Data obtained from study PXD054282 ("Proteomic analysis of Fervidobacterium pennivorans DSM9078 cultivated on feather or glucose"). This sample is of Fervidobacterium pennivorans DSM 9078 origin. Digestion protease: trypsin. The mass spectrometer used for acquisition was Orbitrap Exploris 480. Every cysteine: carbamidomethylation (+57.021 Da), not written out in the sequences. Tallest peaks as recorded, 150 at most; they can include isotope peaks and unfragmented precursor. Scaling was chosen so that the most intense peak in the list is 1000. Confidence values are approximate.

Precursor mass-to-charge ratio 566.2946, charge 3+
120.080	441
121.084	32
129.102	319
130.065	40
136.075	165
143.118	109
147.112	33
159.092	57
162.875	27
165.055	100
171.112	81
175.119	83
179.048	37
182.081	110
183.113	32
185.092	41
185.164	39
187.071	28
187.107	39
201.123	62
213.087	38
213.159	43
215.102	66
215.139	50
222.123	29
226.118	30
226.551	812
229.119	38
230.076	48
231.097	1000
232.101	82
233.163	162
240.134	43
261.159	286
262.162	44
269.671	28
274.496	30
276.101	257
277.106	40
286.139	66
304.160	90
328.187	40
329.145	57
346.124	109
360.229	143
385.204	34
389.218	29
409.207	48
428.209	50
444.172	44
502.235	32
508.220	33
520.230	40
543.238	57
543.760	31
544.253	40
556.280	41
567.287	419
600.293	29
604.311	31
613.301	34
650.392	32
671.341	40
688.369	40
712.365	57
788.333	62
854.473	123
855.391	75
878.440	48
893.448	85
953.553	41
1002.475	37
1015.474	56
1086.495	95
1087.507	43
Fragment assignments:
ion	m/z
y(1)	175.119
y(2)	304.160
y(4)	520.230
y(6)	788.333
y(10)	1086.495
y(11)^2+	600.293
b(2)	171.112
a(2)	143.118
y(10) isotope	1087.507
Possible identities:
1. LGLDVIAGGIHMTDER	probable, 90%
Molecular formula: C72H121N21O24S; Calculated monoisotopic mass: 1695.8614 Da; Explained intensity: 9%; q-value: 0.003; Organism: Fervidobacterium pennivorans; Precursor neutral mass: 1695.862 Da; Order not fixed by the main ion series: L1-G2, L3-V5, A7-I10, H11-M12, T13-D14